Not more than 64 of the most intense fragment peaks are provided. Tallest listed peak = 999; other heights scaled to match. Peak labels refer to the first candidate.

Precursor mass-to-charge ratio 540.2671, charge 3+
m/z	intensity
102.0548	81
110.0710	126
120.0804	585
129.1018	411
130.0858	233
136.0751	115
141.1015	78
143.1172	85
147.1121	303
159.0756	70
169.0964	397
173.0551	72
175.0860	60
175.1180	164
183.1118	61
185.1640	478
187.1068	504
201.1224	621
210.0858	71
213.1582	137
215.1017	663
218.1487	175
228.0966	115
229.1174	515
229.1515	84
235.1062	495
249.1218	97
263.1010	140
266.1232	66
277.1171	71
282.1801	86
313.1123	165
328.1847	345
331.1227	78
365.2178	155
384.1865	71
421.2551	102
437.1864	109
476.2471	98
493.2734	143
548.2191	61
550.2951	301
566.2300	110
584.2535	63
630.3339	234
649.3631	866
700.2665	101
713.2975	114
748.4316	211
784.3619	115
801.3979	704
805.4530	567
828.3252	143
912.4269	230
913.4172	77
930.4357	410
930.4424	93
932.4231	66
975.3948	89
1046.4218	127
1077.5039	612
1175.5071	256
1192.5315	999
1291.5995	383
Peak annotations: 147.1121 y1 +K; 218.1487 y2 +A; 365.2178 y3 +F; 183.1118 y3 2+; 493.2734 y4 +Q; 630.3339 y5 +H; 801.3979 y7 +GN; 930.4424 y8 +E; 1077.5039 y9 +F; 1192.5315 y10 +D; 1291.5995 y11 +V; 215.1017 b2 +VD; 328.1847 b3 +L; 129.1018 y1-H2O; 130.0858 y1-NH3; 201.1224 y2-NH3; 476.2471 y4-NH3; 784.3619 y7-NH3; 912.4269 y8-H2O; 913.4172 y8-NH3; 1175.5071 y10-NH3; 187.1068 a2; 185.1640 int. LV-CO; 213.1582 int. LV; 229.1174 int. DL; 235.1062 int. DF-CO; 249.1218 int. FE-CO; 263.1010 int. DF; 266.1232 int. HQ; 277.1171 int. FE; 437.1864 int. GNHQ; 102.0548 immonium E; 110.0710 immonium H; 120.0804 immonium F
Peptide: VDLVDFEGNHQFAK 99%
Mods: none; Precursor mass error: +0.5 ppm; Intensity explained: 67%; Bond coverage: 11 of 13; Source protein: Ficolin-1 (FCN1, O00602); Taxon: Homo sapiens; Neutral mass: 1617.779 Da; Order not fixed by the main ion series: V1-D2, G8-N9

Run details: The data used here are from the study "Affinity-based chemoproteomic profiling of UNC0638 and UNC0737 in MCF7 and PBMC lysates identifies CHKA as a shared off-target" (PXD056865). Species sampled: Homo sapiens. Sample details: strain: peripheral blood mononuclear cells; material: whole cell lysate; extract: affinity pull-down on immobilised UNC0965 (biotinylated UNC0638). Digestion of the proteins employed trypsin. The instrument used was Q Exactive. The peak lists were processed by MaxQuant, which moves fragments of known charge to their 1+ m/z.